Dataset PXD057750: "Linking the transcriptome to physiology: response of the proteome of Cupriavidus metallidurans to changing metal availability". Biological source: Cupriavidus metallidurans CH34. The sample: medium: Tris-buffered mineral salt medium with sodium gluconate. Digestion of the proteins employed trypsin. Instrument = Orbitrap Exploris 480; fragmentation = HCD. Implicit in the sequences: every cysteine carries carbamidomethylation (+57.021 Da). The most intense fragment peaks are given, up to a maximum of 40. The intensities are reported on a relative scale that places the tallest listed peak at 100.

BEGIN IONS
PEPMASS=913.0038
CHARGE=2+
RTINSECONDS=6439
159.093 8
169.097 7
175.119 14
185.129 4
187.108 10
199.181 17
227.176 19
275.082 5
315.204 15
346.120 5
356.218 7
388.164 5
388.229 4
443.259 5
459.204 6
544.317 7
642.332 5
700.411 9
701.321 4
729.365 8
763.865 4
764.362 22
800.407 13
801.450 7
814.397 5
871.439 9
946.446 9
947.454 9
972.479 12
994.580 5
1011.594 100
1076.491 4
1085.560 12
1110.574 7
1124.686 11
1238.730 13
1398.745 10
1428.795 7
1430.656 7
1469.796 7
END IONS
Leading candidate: ILEACNLPLTGVGVVNR, near certain
Modifications: only the fixed ones | Formula: C79H137N23O24S | Monoisotopic mass: 1823.9928 Da | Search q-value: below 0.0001 | Protein match: Acetyl-CoA:acetoacetyl-CoA transferase, beta subunit (atoA, Q1LP86) | Taxon: Cupriavidus metallidurans | Neutral mass: 1823.993 Da
What each peak is: {"y10": 1011.59, "b2": 227.18, "a2": 199.18, "y1": 175.12, "y12": 1238.73, "y11": 1124.69, "y13": 1398.75, "y7": 700.41, "y8": 801.45, "y5": 544.32, "y14": 1469.80, "b3": 356.22, "int(ACNL)": 459.20, "int(CN)": 275.08, "b7": 814.40, "int(ACN)": 346.12, "y10-NH3": 994.58, "int(CNL)": 388.16, "b6": 701.32, "y3": 388.23}
Further peaks fit a co-eluting peptide: AGVKPDQVSEVIM[Oxidation]GQVLTAASGQNPAR (3+, m/z 913.81): y6 642.33, y7 729.37, y9 871.44, y10 972.48, b11 1110.57